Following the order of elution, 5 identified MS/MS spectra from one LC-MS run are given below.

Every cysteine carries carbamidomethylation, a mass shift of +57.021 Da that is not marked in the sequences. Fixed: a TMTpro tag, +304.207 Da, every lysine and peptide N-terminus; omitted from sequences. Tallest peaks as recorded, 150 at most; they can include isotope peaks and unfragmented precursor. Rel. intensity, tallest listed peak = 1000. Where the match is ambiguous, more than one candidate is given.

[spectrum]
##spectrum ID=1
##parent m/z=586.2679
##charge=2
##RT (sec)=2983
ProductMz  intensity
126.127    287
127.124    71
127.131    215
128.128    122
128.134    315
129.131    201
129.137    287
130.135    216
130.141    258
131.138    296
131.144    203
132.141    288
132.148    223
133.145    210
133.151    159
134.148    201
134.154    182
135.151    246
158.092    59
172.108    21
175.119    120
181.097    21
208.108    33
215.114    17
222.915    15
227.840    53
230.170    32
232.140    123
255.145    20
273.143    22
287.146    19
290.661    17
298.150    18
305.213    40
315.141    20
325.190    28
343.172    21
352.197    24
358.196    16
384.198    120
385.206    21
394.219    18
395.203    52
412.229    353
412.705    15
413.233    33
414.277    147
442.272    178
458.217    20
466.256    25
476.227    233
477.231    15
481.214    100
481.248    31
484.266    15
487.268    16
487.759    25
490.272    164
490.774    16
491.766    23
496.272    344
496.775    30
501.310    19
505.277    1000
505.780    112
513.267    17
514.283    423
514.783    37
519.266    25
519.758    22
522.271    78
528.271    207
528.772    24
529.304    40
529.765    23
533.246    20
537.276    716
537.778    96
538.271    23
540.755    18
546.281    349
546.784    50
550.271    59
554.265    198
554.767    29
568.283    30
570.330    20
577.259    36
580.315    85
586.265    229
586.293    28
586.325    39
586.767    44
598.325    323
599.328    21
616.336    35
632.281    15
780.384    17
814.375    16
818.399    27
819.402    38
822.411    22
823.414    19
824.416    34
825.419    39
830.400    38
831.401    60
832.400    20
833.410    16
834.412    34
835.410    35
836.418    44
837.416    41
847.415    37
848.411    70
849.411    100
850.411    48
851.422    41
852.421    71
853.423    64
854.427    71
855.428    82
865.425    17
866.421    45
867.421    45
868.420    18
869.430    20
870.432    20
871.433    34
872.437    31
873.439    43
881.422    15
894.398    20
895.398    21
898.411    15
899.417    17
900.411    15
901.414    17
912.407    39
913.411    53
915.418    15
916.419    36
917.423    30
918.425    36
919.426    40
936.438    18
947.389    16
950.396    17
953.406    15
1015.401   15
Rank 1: HSS[+79.9663]PM[+15.9949]GR
Confidence: 98%
Could also be: none
Fragment annotation:
126.13: tag reporter
127.12: tag reporter
127.13: tag reporter
128.13: tag reporter
128.13: tag reporter
129.13: tag reporter
129.14: tag reporter
130.14: tag reporter
130.14: tag reporter
131.14: tag reporter
131.14: tag reporter
132.14: tag reporter
132.15: tag reporter
133.15: tag reporter
133.15: tag reporter
134.15: tag reporter
134.15: tag reporter
135.15: tag reporter
158.09: y1-NH3+
175.12: y1+
215.11: y2-NH3+
232.14: y2+
305.21: intact tag
412.23: y4-CH4SO+
413.23: y4-CH4SO+ iso1
414.28: a1+
442.27: b1+
458.22: y4-H2O+
476.23: y4+
477.23: y4+ iso1
501.31: a2+
529.30: b2+
537.28: precursor-H3PO4++
537.78: precursor-H3PO4++ iso1
554.27: precursor-CH4SO++
554.77: precursor-CH4SO++ iso1
577.26: precursor-H2O++
586.27: precursor++
586.77: precursor++ iso1
598.33: b3-H3PO4+
599.33: b3-H3PO4+ iso1
632.28: y6-H3PO4+

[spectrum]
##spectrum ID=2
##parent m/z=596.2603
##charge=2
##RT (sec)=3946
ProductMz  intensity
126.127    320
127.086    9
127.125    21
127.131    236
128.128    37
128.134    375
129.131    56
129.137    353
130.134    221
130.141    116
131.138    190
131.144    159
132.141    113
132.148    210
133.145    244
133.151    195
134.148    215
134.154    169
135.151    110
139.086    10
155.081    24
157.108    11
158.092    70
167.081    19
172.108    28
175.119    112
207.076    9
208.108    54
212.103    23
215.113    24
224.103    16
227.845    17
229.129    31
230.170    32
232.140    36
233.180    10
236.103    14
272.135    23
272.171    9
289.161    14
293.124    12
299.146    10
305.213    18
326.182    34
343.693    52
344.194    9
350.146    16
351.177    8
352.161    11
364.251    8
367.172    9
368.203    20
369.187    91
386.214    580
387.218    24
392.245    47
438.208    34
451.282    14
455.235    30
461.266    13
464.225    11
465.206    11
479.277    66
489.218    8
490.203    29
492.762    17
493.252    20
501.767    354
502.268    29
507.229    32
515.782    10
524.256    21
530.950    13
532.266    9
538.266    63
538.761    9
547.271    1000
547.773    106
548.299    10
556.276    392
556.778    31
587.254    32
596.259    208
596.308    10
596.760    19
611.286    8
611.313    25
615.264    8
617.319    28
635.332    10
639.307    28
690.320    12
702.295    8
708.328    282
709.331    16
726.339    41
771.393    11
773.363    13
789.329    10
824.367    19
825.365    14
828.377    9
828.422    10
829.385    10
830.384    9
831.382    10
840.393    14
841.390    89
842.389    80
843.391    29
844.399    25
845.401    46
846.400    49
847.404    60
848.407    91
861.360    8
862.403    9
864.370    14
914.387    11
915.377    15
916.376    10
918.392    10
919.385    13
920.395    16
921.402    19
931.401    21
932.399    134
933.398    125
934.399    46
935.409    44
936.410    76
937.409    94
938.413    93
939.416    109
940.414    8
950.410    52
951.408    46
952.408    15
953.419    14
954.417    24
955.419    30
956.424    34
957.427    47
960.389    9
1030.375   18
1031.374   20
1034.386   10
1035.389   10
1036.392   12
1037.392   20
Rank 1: SSCS[+79.9663]PGGR
Confidence: 99%
Could also be: none
Fragment annotation:
126.13: tag reporter
127.09: PG-CO internal
127.13: tag reporter
127.13: tag reporter
128.13: tag reporter
128.13: tag reporter
129.13: tag reporter
129.14: tag reporter
130.13: tag reporter
130.14: tag reporter
131.14: tag reporter
131.14: tag reporter
132.14: tag reporter
132.15: tag reporter
133.15: tag reporter
133.15: tag reporter
134.15: tag reporter
134.15: tag reporter
135.15: tag reporter
155.08: PG internal
157.11: y1-H2O+
158.09: y1-NH3+
175.12: y1+
212.10: PGG internal
215.11: y2-NH3+
232.14: y2+
272.14: y3-NH3+
289.16: y3+
305.21: intact tag
364.25: a1+
368.20: y4-H2O+
369.19: y4-NH3+
386.21: y4+
387.22: y4+ iso1
392.25: b1+
451.28: a2+
455.24: y5-H3PO4+
461.27: b2-H2O+
479.28: b2+
547.27: precursor-H3PO4++
547.77: precursor-H3PO4++ iso1
587.25: precursor-H2O++
596.26: precursor++
596.76: precursor++ iso1
611.31: a3+
615.26: y6-H3PO4+
639.31: b3+
702.30: y7-H3PO4+
708.33: b4-H3PO4+
709.33: b4-H3PO4+ iso1
862.40: b6-H3PO4+

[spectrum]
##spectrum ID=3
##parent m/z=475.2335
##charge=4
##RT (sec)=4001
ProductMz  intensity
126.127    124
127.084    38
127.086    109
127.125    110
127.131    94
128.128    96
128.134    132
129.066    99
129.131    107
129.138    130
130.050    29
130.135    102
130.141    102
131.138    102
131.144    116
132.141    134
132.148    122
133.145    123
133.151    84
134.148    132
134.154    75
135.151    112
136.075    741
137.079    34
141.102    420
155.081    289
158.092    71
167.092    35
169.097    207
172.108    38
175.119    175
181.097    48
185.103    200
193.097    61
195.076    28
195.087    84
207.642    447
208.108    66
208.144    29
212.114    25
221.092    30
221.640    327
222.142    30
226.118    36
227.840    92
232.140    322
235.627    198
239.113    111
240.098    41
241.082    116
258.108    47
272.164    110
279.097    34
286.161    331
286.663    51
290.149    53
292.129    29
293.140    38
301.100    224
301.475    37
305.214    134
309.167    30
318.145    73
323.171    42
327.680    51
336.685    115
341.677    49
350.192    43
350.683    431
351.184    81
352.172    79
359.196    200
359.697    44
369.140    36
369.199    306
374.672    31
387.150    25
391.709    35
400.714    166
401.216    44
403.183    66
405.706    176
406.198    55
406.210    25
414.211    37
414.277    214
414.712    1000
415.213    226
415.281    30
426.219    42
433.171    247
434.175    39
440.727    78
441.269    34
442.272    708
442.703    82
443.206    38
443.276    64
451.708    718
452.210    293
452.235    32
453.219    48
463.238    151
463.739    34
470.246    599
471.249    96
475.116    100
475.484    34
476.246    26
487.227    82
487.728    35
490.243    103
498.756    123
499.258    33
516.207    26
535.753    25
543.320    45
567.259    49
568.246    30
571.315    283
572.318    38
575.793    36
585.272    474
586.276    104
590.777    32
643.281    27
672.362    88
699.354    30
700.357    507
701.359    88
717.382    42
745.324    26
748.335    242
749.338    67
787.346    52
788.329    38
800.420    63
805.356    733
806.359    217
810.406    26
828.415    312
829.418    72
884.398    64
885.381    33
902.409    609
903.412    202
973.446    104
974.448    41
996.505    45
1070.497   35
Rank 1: HEEQPAPGYDTHGR
Confidence: 99%
Could also be: none
Fragment annotation:
126.13: tag reporter
127.09: PG-CO internal
127.13: tag reporter
127.13: tag reporter
128.13: tag reporter
128.13: tag reporter
129.13: tag reporter
129.14: tag reporter
130.14: tag reporter
130.14: tag reporter
131.14: tag reporter
131.14: tag reporter
132.14: tag reporter
132.15: tag reporter
133.15: tag reporter
133.15: tag reporter
134.15: tag reporter
134.15: tag reporter
135.15: tag reporter
136.08: imm. Y
137.08: imm. Y iso1
141.10: PA-CO internal
155.08: PG internal
158.09: y1-NH3+
167.09: HG-CO internal
169.10: PA internal
175.12: y1+
185.10: y3++
193.10: GY-CO internal
195.09: HG internal
221.09: GY internal
221.64: b1++
222.14: b1++ iso1
226.12: QP internal
232.14: y2+
235.63: y4++
239.11: TH internal
240.10: EQ-H2O internal
258.11: EQ internal
279.10: YD internal
286.16: b2++
286.66: b2++ iso1
293.14: y5++
301.48: y8+++
305.21: intact tag
318.15: PGY internal
323.17: PAPG internal
341.68: b3-H2O++
350.68: b3++
351.18: b3++ iso1
352.17: y3-NH3+
369.14: EEQ-H2O internal
369.20: y3+
374.67: y6++
387.15: EEQ internal
403.18: y7++
405.71: b4-H2O++
406.20: b4-NH3++
406.21: b4-H2O++ iso1
414.28: a1+
414.71: b4++
415.21: b4++ iso1
415.28: a1+ iso1
433.17: PGYD internal
434.18: PGYD internal iso1
442.27: b1+
442.70: y8-H2O++
443.21: y8-H2O++ iso1
443.28: b1+ iso1
451.71: y8++
452.21: y8++ iso1
452.24: y4-H2O+
453.22: y4-NH3+
463.24: b5++
463.74: b5++ iso1
470.25: y4+
471.25: y4+ iso1
487.23: y9++
487.73: y9++ iso1
490.24: b6-NH3++
498.76: b6++
499.26: b6++ iso1
535.75: y10++
543.32: a2+
567.26: y5-H2O+
568.25: y5-NH3+
571.32: b2+
572.32: b2+ iso1
575.79: b8++
585.27: y5+
586.28: y5+ iso1
590.78: y11-H2O++
672.36: a3+
700.36: b3+
701.36: b3+ iso1
748.34: y6+
749.34: y6+ iso1
787.35: y7-H2O+
788.33: y7-NH3+
800.42: a4+
805.36: y7+
806.36: y7+ iso1
810.41: b4-H2O+
828.42: b4+
829.42: b4+ iso1
884.40: y8-H2O+
885.38: y8-NH3+
902.41: y8+
903.41: y8+ iso1
973.45: y9+
974.45: y9+ iso1
996.51: b6+
1070.50: y10+

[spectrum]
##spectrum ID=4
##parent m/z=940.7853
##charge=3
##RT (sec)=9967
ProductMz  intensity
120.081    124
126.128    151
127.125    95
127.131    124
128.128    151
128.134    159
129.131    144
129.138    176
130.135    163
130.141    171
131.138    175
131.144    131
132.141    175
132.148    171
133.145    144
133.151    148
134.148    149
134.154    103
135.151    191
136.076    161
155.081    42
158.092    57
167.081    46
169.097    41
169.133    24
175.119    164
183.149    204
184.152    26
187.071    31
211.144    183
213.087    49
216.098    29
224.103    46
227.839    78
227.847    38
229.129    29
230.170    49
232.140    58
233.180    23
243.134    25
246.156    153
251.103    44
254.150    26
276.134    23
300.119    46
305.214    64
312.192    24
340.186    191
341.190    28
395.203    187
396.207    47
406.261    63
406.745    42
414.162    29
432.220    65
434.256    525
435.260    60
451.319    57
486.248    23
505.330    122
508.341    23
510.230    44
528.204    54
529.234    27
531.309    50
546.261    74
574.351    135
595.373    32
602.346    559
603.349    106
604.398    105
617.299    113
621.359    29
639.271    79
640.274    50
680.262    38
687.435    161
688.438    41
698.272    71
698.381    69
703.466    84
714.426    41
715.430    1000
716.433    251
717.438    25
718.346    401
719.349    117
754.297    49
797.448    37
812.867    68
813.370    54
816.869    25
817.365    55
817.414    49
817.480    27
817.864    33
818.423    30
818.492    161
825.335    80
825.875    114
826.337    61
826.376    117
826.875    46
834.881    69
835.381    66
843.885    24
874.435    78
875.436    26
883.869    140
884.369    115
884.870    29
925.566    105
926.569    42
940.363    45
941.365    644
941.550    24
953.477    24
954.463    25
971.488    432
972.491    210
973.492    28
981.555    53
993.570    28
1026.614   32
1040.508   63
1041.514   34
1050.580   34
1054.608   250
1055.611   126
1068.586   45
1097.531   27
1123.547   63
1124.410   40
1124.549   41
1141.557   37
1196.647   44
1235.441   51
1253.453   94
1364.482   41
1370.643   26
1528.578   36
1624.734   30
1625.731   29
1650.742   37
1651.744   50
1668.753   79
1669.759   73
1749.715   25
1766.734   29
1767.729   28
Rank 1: EPALPLEPDSGGNTS[+79.9663]PGVTANGEAR
Confidence: 95%
Could also be: none
Fragment annotation:
126.13: tag reporter
127.13: tag reporter
127.13: tag reporter
128.13: tag reporter
128.13: tag reporter
129.13: tag reporter
129.14: tag reporter
130.14: tag reporter
130.14: tag reporter
131.14: tag reporter
131.14: tag reporter
132.14: tag reporter
132.15: tag reporter
133.15: tag reporter
133.15: tag reporter
134.15: tag reporter
134.15: tag reporter
135.15: tag reporter
155.08: PG internal
158.09: y1-NH3+
169.10: PA internal
175.12: y1+
183.15: LP-CO internal
184.15: LP-CO internal iso1
187.07: GE internal
211.14: LP internal
213.09: PD internal
216.10: NT internal
229.13: y2-NH3+
243.13: LE internal
246.16: y2+
254.15: PGV internal
300.12: PDS internal
305.21: intact tag
340.19: PLE internal
341.19: PLE internal iso1
406.26: a1+
414.16: PDSGG internal
432.22: y4+
434.26: b1+
435.26: b1+ iso1
486.25: y10++
528.20: PDSGGN internal
529.23: y5-NH3+
531.31: b2+
546.26: y5+
574.35: a3+
602.35: b3+
603.35: b3+ iso1
617.30: y6+
621.36: PALPLE internal
687.44: a4+
688.44: a4+ iso1
715.43: b4+
716.43: b4+ iso1
717.44: b4+ iso2
718.35: y7+
719.35: y7+ iso1
817.41: y8+
818.42: y8+ iso1
834.88: y18-H3PO4++
835.38: y18-H3PO4++ iso1
874.44: y9+
875.44: y9+ iso1
883.87: y18++
884.37: y18++ iso1
884.87: y18++ iso2
925.57: b6+
926.57: b6+ iso1
953.48: y10-H2O+
954.46: y10-NH3+
971.49: y10+
972.49: y10+ iso1
973.49: y10+ iso2
1026.61: a7+
1040.51: y11-H3PO4+
1041.51: y11-H3PO4+ iso1
1054.61: b7+
1055.61: b7+ iso1
1141.56: y12-H3PO4+
1668.75: y18-H3PO4+
1669.76: y18-H3PO4+ iso1
1749.72: y18-NH3+
1766.73: y18+
1767.73: y18+ iso1

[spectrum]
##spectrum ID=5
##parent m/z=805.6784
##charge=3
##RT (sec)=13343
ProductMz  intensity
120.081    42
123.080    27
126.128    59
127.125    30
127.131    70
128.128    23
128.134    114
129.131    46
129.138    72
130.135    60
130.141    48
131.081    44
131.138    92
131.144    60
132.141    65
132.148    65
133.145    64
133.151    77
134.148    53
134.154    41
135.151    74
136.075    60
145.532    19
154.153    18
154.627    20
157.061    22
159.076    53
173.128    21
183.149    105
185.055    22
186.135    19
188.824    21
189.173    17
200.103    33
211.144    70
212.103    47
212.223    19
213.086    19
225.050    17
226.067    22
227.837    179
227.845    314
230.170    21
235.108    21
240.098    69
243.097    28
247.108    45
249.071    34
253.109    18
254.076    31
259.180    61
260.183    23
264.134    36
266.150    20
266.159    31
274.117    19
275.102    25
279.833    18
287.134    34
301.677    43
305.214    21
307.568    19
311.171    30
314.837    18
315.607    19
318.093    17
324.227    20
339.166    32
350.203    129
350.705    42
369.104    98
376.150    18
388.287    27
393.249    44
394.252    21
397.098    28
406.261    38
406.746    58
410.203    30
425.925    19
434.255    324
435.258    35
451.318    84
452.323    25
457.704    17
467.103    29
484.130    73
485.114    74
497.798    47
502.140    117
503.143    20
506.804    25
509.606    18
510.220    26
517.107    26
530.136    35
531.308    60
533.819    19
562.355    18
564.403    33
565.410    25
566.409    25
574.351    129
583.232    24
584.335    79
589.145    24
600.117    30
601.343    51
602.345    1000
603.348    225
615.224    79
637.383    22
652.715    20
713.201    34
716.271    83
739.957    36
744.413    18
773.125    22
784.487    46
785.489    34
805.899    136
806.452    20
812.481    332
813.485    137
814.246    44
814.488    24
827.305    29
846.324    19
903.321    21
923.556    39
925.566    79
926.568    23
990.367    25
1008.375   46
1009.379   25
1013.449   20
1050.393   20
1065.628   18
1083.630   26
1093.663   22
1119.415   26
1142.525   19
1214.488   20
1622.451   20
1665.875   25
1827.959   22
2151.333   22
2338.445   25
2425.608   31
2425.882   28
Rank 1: EPAPLLSAQYETLS[+79.9663]DS[+79.9663]DD
Confidence: 85%
Could also be: EPAPLLSAQYET[+79.9663]LSDS[+79.9663]DD (5%)
The peaks do not settle the modification site.
Fragment annotation for the leading candidate:
126.13: tag reporter
127.13: tag reporter
127.13: tag reporter
128.13: tag reporter
128.13: tag reporter
129.13: tag reporter
129.14: tag reporter
130.14: tag reporter
130.14: tag reporter
131.14: tag reporter
131.14: tag reporter
132.14: tag reporter
132.15: tag reporter
133.15: tag reporter
133.15: tag reporter
134.15: tag reporter
134.15: tag reporter
135.15: tag reporter
136.08: imm. Y
249.07: y2+
266.15: PAP internal
287.13: SAQ internal
305.21: intact tag
318.09: y3-H3PO4+
324.23: PLL internal
406.26: a1+
434.26: b1+
435.26: b1+ iso1
531.31: b2+
574.35: a3+
584.34: b3-H2O+
600.12: y5-H3PO4+
602.35: b3+
603.35: b3+ iso1
713.20: y6-H3PO4+
784.49: a5+
785.49: a5+ iso1
812.48: b5+
813.49: b5+ iso1
814.25: y7-H3PO4+
814.49: b5+ iso2
925.57: b6+
926.57: b6+ iso1
1065.63: b8-H2O+
1083.63: b8+

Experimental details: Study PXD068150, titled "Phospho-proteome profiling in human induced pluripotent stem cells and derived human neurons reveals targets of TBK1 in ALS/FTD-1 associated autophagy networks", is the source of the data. organism=Homo sapiens. Recorded for this sample: method: TMTpro 18-plex, Orbitrap HCD MS2. The protease here was trypsin. Fragmentation method: HCD.